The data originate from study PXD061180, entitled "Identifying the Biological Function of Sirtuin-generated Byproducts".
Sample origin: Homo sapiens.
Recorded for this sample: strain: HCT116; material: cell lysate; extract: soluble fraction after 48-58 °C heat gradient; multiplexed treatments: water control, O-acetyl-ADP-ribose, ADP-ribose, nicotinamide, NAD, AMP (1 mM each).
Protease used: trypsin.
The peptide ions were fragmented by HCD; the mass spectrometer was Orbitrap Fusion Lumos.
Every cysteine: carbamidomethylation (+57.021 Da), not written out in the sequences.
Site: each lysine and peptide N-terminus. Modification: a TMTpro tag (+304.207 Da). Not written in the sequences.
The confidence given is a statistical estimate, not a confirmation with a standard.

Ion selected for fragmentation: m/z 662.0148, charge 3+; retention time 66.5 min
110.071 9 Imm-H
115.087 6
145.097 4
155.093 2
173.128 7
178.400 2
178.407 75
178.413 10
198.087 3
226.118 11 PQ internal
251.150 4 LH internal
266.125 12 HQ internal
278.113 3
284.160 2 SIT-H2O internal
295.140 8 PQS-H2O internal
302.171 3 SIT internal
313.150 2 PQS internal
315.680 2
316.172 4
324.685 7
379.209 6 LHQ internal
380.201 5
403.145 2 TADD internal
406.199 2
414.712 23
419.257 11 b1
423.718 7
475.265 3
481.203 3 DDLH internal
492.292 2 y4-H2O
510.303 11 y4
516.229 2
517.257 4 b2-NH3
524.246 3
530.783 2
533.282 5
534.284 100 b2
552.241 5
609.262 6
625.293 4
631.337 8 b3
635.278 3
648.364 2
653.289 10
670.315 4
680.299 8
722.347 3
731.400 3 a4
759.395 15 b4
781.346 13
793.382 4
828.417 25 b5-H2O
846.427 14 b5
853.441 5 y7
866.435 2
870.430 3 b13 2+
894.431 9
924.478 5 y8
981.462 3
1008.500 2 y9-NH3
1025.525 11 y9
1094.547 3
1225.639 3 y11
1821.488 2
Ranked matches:
#1 NDPQSITADDLHQLL: firm
Elemental formula: C79[13C]7H139N21[15N]2O30 | Calculated mass: 1983.0234 Da | Error: -0.4 ppm | Explained intensity: 52% | Organism: Homo sapiens | Cleavage: one end was not made by the enzyme | Residues the ladder does not order: D9-L11, H12-Q13